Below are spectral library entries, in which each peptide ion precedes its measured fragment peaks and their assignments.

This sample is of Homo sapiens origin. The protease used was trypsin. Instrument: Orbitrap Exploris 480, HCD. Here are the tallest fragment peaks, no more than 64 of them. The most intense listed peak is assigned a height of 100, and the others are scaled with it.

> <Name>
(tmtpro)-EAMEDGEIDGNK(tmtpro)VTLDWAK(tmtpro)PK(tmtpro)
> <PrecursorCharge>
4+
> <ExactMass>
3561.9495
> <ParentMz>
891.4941
ProductMz | INTENSITY | annotation
--- | --- | ---
110.071 | 15 | 
112.051 | 11 | 
120.081 | 15 | 
136.076 | 23 | 
152.057 | 7 | 
158.093 | 4 | 
159.092 | 7 | immonium W
173.150 | 6 | 
175.119 | 12 | 
179.170 | 4 | 
201.124 | 4 | internal VT
230.170 | 44 | 
232.140 | 14 | 
232.177 | 8 | 
233.180 | 17 | 
302.099 | 4 | internal EDG
305.215 | 40 | tag ion
323.225 | 8 | 
388.288 | 34 | 
393.257 | 4 | 
394.255 | 4 | 
406.262 | 5 | a(1)
418.299 | 5 | 
434.257 | 23 | b(1)
451.320 | 22 | y(1)
461.305 | 5 | 
490.841 | 6 | y(3)++
505.295 | 16 | b(2)
530.362 | 6 | y(2)-H2O
547.371 | 4 | 
548.373 | 100 | y(2)
566.325 | 7 | 
608.340 | 4 | a(3)
619.400 | 11 | y(5)++
636.335 | 14 | b(3)
670.396 | 10 | 
677.910 | 4 | 
690.426 | 8 | internal WAK(tmtpro)
713.395 | 10 | 
737.383 | 5 | a(4)
757.468 | 4 | 
765.374 | 12 | b(4)
812.463 | 6 | 
820.543 | 4 | 
880.405 | 28 | b(5)
913.510 | 5 | 
937.425 | 6 | b(6)
949.478 | 5 | b(12)++
980.674 | 11 | y(3)
999.512 | 5 | 
1032.599 | 5 | 
1051.716 | 6 | y(4)
1066.469 | 17 | b(7)
1077.661 | 4 | 
1082.674 | 4 | 
1136.950 | 5 | 
1147.624 | 4 | 
1163.593 | 11 | b(16)++
1237.799 | 8 | y(5)
1257.133 | 4 | 
1294.580 | 16 | b(9)
1352.823 | 4 | y(6)
1465.643 | 6 | b(11)
2468.928 | 5 | 
Match confidence: high, 99%

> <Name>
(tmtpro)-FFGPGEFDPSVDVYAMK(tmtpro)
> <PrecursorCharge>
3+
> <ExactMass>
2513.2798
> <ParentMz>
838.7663
ProductMz | INTENSITY | annotation
--- | --- | ---
116.071 | 7 | 
120.081 | 50 | immonium F
136.076 | 38 | immonium Y
155.082 | 8 | internal GP
157.097 | 19 | internal PS-CO
167.082 | 28 | internal PS-H2O
175.119 | 9 | 
185.092 | 42 | internal PS
187.108 | 10 | internal SV
207.113 | 6 | internal YA-CO
213.087 | 9 | internal DP
215.103 | 8 | internal VD
226.664 | 7 | 
230.170 | 20 | 
232.177 | 6 | 
233.180 | 9 | 
235.108 | 6 | internal YA
239.176 | 6 | 
256.130 | 6 | 
256.166 | 6 | 
263.103 | 6 | internal FD
266.150 | 16 | internal PSV-H2O
282.108 | 18 | internal DPS-H2O
284.125 | 24 | internal PGE
284.161 | 10 | internal PSV
300.119 | 12 | internal DPS
302.135 | 12 | internal SVD
305.215 | 29 | tag ion
328.690 | 6 | 
341.146 | 6 | internal GPGE
381.177 | 8 | 
388.288 | 17 | 
399.188 | 89 | internal DPSV
405.727 | 8 | 
418.299 | 8 | 
424.288 | 18 | a(1)
431.192 | 5 | internal PGEF
451.320 | 83 | y(1)
452.283 | 70 | b(1)
498.256 | 7 | internal PSVDV
514.214 | 10 | 
546.220 | 20 | internal PGEFD
562.352 | 5 | 
571.356 | 8 | a(2)
582.360 | 81 | y(2)
599.351 | 58 | b(2)
603.242 | 6 | 
653.398 | 54 | y(3)
656.373 | 100 | b(3)
750.310 | 5 | 
789.482 | 6 | 
810.447 | 23 | b(5)
816.460 | 50 | y(4)
911.491 | 13 | a(6)
915.531 | 6 | y(5)
939.490 | 59 | b(6)
1030.551 | 11 | y(6)
1058.564 | 8 | a(7)
1086.560 | 20 | b(7)
1183.573 | 8 | b(8)-H2O
1201.585 | 79 | b(8)
1368.664 | 7 | 
1599.766 | 5 | b(12)
2468.931 | 6 | 
Match confidence: high, 99%

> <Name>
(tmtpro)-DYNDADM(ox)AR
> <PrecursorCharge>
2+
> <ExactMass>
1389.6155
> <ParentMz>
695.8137
ProductMz | INTENSITY | annotation
--- | --- | ---
110.071 | 18 | 
112.051 | 5 | 
112.087 | 17 | immonium R-NH3
115.087 | 13 | 
116.071 | 8 | 
120.081 | 6 | 
136.076 | 13 | immonium Y
152.057 | 5 | 
157.109 | 6 | y(1)-H2O
158.093 | 17 | y(1)-NH3
173.150 | 4 | 
175.119 | 100 | y(1)
187.072 | 4 | 
200.151 | 6 | 
229.130 | 6 | y(2)-NH3
230.138 | 7 | 
230.170 | 26 | 
233.181 | 8 | 
244.141 | 5 | 
246.156 | 11 | y(2)
272.135 | 5 | 
272.172 | 8 | 
274.187 | 37 | 
302.170 | 6 | 
305.215 | 18 | tag ion
312.167 | 10 | 
323.225 | 16 | 
329.194 | 60 | y(3)-CH4SO
372.200 | 7 | 
388.288 | 6 | 
393.192 | 6 | y(3)
403.230 | 15 | 
406.262 | 6 | 
420.241 | 16 | b(1)
434.257 | 5 | 
451.321 | 8 | 
468.279 | 5 | 
515.257 | 38 | y(5)-CH4SO
555.308 | 5 | a(2)
582.396 | 4 | 
583.306 | 6 | b(2)
597.316 | 6 | 
663.816 | 19 | p-CH4SO++
687.336 | 8 | 
688.374 | 6 | 
812.371 | 14 | b(4)
907.391 | 28 | y(8)-CH4SO
970.446 | 6 | a(6)
998.439 | 8 | b(6)
1149.467 | 5 | 
1152.479 | 4 | 
1154.483 | 4 | 
1165.482 | 10 | 
1166.488 | 27 | 
1168.494 | 15 | 
1169.496 | 15 | 
1170.504 | 16 | 
1171.506 | 22 | 
1217.730 | 4 | 
1229.701 | 4 | 
1232.721 | 5 | 
1233.737 | 12 | 
1234.736 | 12 | 
1235.744 | 18 | 
Match confidence: high, 99%

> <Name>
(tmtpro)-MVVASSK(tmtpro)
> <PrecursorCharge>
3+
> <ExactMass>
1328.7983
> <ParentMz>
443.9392
ProductMz | INTENSITY | annotation
--- | --- | ---
110.071 | 8 | 
113.071 | 3 | 
120.081 | 3 | 
141.066 | 2 | internal AS-H2O
143.118 | 3 | internal VA-CO
147.077 | 7 | internal SS-CO
157.061 | 3 | internal SS-H2O
159.077 | 4 | internal AS
166.965 | 3 | 
171.113 | 2 | internal VA
173.150 | 1 | 
175.071 | 3 | internal SS
175.119 | 3 | 
179.170 | 1 | 
194.648 | 2 | 
218.631 | 1 | 
230.170 | 9 | 
232.177 | 2 | 
233.180 | 3 | 
248.194 | 1 | 
260.674 | 2 | y(2)-H2O++
269.680 | 4 | y(2)++
295.185 | 4 | 
305.214 | 19 | tag ion
323.225 | 2 | 
348.257 | 6 | 
359.028 | 2 | 
360.256 | 1 | 
388.288 | 6 | 
408.260 | 15 | a(1)
419.257 | 1 | 
435.250 | 3 | 
436.255 | 90 | b(1)
438.251 | 3 | 
450.317 | 1 | 
451.320 | 38 | y(1)
491.315 | 1 | 
507.328 | 15 | a(2)
520.305 | 3 | 
520.341 | 3 | y(2)-H2O
534.317 | 3 | 
535.323 | 100 | b(2)
537.320 | 5 | 
538.352 | 25 | y(2)
548.336 | 1 | 
582.362 | 2 | 
589.363 | 4 | 
606.397 | 5 | a(3)
607.367 | 2 | y(3)-H2O
625.383 | 17 | y(3)
634.391 | 33 | b(3)
651.345 | 1 | 
678.409 | 3 | y(4)-H2O
696.421 | 8 | y(4)
705.428 | 6 | b(4)
774.449 | 1 | b(5)-H2O
Match confidence: high, 99%

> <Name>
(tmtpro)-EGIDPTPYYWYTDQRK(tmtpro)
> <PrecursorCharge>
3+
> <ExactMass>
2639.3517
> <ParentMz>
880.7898
ProductMz | INTENSITY | annotation
--- | --- | ---
110.071 | 14 | 
112.051 | 10 | 
120.081 | 22 | 
136.062 | 8 | 
136.076 | 31 | immonium Y
155.082 | 7 | 
159.092 | 18 | immonium W
169.097 | 7 | 
171.113 | 11 | internal GI
175.119 | 21 | 
181.098 | 9 | internal PT-H2O
199.108 | 8 | internal PT
230.170 | 38 | 
232.177 | 11 | 
233.129 | 19 | internal PY-CO
233.180 | 23 | 
261.123 | 22 | internal PY
288.203 | 10 | 
303.177 | 20 | 
305.215 | 43 | tag ion
323.225 | 11 | 
368.244 | 18 | y(3)++
388.288 | 21 | 
392.247 | 8 | 
406.262 | 8 | a(1)
418.299 | 7 | 
424.187 | 11 | internal PYY
434.257 | 34 | b(1)
451.320 | 34 | y(1)
491.279 | 28 | b(2)
548.373 | 6 | 
574.344 | 6 | 
575.344 | 12 | 
578.356 | 8 | 
580.362 | 20 | 
589.376 | 7 | 
589.878 | 8 | 
604.364 | 21 | b(3)
636.338 | 7 | 
703.431 | 9 | 
718.454 | 10 | y(3)-NH3
719.390 | 100 | b(4)
735.480 | 52 | y(3)
814.407 | 9 | 
815.407 | 18 | 
816.406 | 25 | 
862.441 | 15 | y(10)++
899.482 | 10 | b(6)-H2O
917.490 | 33 | b(6)
934.528 | 6 | y(5)-NH3
951.557 | 8 | y(5)
961.499 | 6 | y(12)++
1097.592 | 6 | y(6)-NH3
1114.616 | 15 | y(6)
1283.675 | 7 | y(7)-NH3
1300.700 | 19 | y(7)
1463.763 | 11 | y(8)
1489.683 | 8 | 
1563.744 | 8 | 
1626.824 | 7 | y(9)
1723.878 | 24 | y(10)
1761.843 | 13 | 
1766.862 | 19 | 
1921.991 | 14 | y(12)
Match confidence: high, 99%

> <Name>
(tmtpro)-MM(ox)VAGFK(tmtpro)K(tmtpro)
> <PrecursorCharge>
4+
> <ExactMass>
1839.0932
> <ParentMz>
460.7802
ProductMz | INTENSITY | annotation
--- | --- | ---
110.071 | 12 | 
120.081 | 31 | immonium F
136.076 | 4 | 
143.118 | 2 | 
175.119 | 5 | 
177.102 | 5 | 
204.634 | 5 | 
218.631 | 8 | 
219.116 | 2 | 
227.103 | 2 | 
230.170 | 12 | 
232.141 | 4 | 
232.177 | 3 | 
233.180 | 4 | 
236.148 | 2 | 
260.150 | 2 | 
292.149 | 12 | 
295.687 | 13 | 
304.231 | 2 | 
305.215 | 28 | tag ion
323.225 | 3 | 
338.182 | 2 | 
348.257 | 19 | 
376.251 | 2 | 
388.288 | 13 | 
404.283 | 2 | 
408.260 | 12 | a(1)
418.299 | 3 | 
433.309 | 2 | y(1)-H2O
435.251 | 6 | 
436.255 | 100 | b(1)
438.250 | 3 | 
442.314 | 7 | y(2)++
451.320 | 37 | y(1)
491.297 | 3 | 
492.268 | 2 | 
515.848 | 2 | y(3)++
519.292 | 15 | b(2)-CH4SO
543.860 | 3 | 
544.359 | 19 | y(4)++
564.404 | 3 | 
579.877 | 5 | y(5)++
582.287 | 3 | 
583.290 | 52 | b(2)
585.288 | 3 | 
590.366 | 2 | 
618.361 | 4 | b(3)-CH4SO
637.400 | 3 | internal GFK(tmtpro)
654.365 | 6 | a(3)
682.359 | 12 | b(3)
722.486 | 2 | 
723.486 | 2 | 
728.505 | 3 | 
746.421 | 2 | b(5)-CH4SO
858.551 | 2 | 
926.575 | 5 | 
927.576 | 8 | 
931.589 | 6 | 
932.593 | 9 | 
998.615 | 4 | 
1000.620 | 2 | 
1001.622 | 2 | 
1002.628 | 3 | 
1003.631 | 4 | 
Match confidence: high, 99%